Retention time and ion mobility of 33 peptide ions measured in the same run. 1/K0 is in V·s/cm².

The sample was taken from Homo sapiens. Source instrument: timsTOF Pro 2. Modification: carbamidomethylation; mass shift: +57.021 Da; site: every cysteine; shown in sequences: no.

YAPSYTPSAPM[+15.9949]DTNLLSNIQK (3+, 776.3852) RT 73.1 min; 1/K0 = 1.021
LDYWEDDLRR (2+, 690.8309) RT 57.4 min; 1/K0 = 1.016
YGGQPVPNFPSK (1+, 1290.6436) RT 52.4 min; 1/K0 = 1.422
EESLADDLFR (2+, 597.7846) RT 72.5 min; 1/K0 = 0.938
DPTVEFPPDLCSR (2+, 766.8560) RT 73.8 min; 1/K0 = 1.038
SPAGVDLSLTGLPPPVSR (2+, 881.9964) RT 80.8 min; 1/K0 = 1.112
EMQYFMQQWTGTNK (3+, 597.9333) RT 73.6 min; 1/K0 = 0.862
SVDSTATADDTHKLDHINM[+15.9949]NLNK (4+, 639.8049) RT 42.8 min; 1/K0 = 0.938
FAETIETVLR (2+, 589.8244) RT 69.4 min; 1/K0 = 0.903
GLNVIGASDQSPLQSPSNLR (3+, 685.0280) RT 71.3 min; 1/K0 = 0.964
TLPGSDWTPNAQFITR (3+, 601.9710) RT 76.6 min; 1/K0 = 0.811
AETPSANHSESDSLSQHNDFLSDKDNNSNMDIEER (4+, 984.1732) RT 55.0 min; 1/K0 = 1.061
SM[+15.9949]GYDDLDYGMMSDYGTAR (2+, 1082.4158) RT 72.3 min; 1/K0 = 1.208
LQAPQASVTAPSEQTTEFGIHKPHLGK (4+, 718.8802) RT 57.8 min; 1/K0 = 0.996
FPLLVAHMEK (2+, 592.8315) RT 61.7 min; 1/K0 = 0.988
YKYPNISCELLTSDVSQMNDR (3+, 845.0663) RT 75.1 min; 1/K0 = 1.007
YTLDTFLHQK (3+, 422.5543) RT 61.3 min; 1/K0 = 0.790
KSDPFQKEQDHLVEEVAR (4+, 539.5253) RT 52.2 min; 1/K0 = 0.890
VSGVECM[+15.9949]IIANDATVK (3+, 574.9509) RT 58.8 min; 1/K0 = 0.855
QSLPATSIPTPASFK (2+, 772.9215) RT 70.5 min; 1/K0 = 1.059
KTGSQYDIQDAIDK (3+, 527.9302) RT 47.5 min; 1/K0 = 0.760
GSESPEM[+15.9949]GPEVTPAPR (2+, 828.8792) RT 40.0 min; 1/K0 = 1.064
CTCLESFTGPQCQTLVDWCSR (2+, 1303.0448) RT 81.1 min; 1/K0 = 1.320
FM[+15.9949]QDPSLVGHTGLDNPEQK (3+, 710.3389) RT 54.8 min; 1/K0 = 0.918
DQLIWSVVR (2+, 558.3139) RT 77.4 min; 1/K0 = 0.898
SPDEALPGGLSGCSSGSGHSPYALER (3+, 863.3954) RT 60.6 min; 1/K0 = 0.992
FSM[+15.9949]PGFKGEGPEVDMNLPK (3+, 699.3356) RT 66.5 min; 1/K0 = 0.918
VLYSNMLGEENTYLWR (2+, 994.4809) RT 85.8 min; 1/K0 = 1.172
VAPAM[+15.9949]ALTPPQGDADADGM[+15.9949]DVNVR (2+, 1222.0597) RT 66.4 min; 1/K0 = 1.279
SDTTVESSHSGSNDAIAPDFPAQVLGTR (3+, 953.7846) RT 73.7 min; 1/K0 = 1.021
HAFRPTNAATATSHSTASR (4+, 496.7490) RT 14.2 min; 1/K0 = 0.836
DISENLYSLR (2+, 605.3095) RT 67.2 min; 1/K0 = 0.936
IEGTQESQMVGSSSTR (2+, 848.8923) RT 37.5 min; 1/K0 = 1.062